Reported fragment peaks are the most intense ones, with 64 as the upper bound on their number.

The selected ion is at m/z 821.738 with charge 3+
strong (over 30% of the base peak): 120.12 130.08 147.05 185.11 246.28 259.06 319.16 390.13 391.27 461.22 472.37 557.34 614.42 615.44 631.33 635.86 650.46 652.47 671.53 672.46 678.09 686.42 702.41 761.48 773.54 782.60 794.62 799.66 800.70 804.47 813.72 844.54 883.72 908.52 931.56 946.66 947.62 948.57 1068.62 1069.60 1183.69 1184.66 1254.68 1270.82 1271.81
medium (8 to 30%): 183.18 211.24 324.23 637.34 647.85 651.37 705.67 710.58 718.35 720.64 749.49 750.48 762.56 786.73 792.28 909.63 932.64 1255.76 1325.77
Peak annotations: 650.46 (b5), 931.56 (y10), 702.41 (y7), 631.33 (y6), 773.54 (y8), 844.54 (y9 or b7), 120.12 (imm F), 710.58 (b12(2+)), 932.64 (y10 13C), 1325.77 (y14-18)
Suggested sequence: FM(ox)QNLPPEFAEVLSAAAGNSPTR (probable)
Modifications: oxidation on M2
Explained intensity: 14%
Bonds covered: 6 of 22
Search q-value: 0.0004
Order not fixed by the main ion series: F1-L5, P6-V12, S14-A15, G18-R23

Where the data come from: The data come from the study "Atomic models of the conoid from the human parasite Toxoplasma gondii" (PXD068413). The sample originates from Toxoplasma gondii. Peptides were produced with trypsin as the protease. Note that the instrument was Orbitrap Eclipse. Fragment tolerance: 0.5 m/z.